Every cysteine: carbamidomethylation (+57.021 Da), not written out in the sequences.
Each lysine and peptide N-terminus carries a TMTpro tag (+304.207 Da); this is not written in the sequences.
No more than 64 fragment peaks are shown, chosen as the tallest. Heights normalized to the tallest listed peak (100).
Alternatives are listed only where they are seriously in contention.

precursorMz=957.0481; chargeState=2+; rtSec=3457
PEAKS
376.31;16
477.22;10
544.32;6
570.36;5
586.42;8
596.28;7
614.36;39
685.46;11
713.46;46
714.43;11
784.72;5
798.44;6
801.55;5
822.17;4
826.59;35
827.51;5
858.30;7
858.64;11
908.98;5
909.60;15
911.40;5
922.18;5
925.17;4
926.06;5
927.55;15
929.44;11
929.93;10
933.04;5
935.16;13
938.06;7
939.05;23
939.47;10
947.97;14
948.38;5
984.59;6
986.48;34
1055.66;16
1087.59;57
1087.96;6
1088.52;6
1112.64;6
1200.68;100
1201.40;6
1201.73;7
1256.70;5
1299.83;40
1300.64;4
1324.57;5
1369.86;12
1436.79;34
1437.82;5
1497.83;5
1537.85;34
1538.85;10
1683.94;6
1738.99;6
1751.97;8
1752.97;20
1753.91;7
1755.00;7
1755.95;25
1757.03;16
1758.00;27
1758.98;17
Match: ATHVITGAGSGIGAAVAR [near certain]
Mods: only the fixed ones; Monoisotopic mass: 1912.0815 Da; Explained intensity: 70%; From protein: L-fuco-beta-pyranose dehydrogenase (KY5_5650, A0A291QGI6); Measured neutral mass: 1912.082 Da
Ion assignments: y_14 1200.68, y_13 1087.59, b_4 713.46, y_15 1299.83, b_3 614.36, b_5 826.59, y_12 986.48, y_16 1436.79, y_17 1537.85, b_1 376.31, b_8 1055.66, b_6-18 909.60, b_6 927.55, parent-18^2 947.97, b_12 1369.86, y_11 929.44, y_10 858.64, a_4 685.46, y_8 714.43, b_2 477.22, y_17 M+1 1538.85, a_3 586.42, b_3-18 596.28, y_6 544.32, b_7 984.59, b_9 1112.64, a_5 798.44, b_17 1738.99, y_9 801.55, b_11 1256.70, y_16 M+1 1437.82, b_14 1497.83, b_5 M+1 827.51, y_15 M+1 1300.64

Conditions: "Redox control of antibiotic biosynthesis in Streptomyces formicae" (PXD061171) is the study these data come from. Material from Streptomyces formicae was analysed. Conditions of this sample: material: whole-cell biomass; medium: SFM agar; time: 5 days growth. Digestion was done with trypsin. Instrument and fragmentation method: Orbitrap Eclipse, CID. The fragment scans are low resolution (about ±0.5 m/z).